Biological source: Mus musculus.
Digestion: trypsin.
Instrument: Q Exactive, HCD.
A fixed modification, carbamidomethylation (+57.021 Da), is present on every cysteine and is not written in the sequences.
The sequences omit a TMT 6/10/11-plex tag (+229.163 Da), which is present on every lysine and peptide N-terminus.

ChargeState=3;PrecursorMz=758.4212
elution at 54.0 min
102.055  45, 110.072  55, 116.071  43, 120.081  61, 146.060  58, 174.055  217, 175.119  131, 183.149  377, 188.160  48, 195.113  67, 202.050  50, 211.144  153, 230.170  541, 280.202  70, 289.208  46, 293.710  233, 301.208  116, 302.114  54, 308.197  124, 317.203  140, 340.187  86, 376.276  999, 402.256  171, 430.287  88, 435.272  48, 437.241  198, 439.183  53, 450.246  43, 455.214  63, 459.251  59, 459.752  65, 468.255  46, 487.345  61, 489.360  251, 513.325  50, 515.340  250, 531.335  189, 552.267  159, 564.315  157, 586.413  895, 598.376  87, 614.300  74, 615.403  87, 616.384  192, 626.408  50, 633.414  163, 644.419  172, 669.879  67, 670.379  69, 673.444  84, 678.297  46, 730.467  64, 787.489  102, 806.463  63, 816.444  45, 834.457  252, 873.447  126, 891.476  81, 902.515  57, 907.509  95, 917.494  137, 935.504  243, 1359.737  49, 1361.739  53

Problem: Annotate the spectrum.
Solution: 376.276 = y1; 489.360 = y2; 586.413 = y3; 293.710 = y3(2+); 673.444 = y4; 730.467 = y5; 787.489 = y6; 902.515 = y7; 669.879 = y11(2+); 301.208 = b1; 402.256 = b2; 515.340 = b3; 616.384 = b4; 834.457 = b5; 935.504 = b6; 564.315 = y9-NH3(2+); 598.376 = b4-H2O; 816.444 = b5-H2O; 917.494 = b6-H2O; 487.345 = a3; 806.463 = a5; 907.509 = a6; 183.149 = int. PL-CO; 195.113 = int. PP; 211.144 = int. PL; 308.197 = int. PPL; 340.187 = int. PLE; 437.241 = int. PPLE; 455.214 = int. PLED; 552.267 = int. PPLED; 102.055 = imm E; 230.170 = tag ion; 670.379 = y11(2+) isotope

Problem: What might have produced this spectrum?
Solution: ATLTW(+31.99)TPPLEDGGSPIK
ID confidence: very likely, 90%

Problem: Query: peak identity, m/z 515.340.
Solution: m/z 515.340 is identified as b3, representing the first 3 residues (ATL), charge 1+.

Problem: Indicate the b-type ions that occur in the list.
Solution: b1, b2, b3, b4, b5 and b6.

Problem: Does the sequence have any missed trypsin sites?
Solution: Missed sites: 0.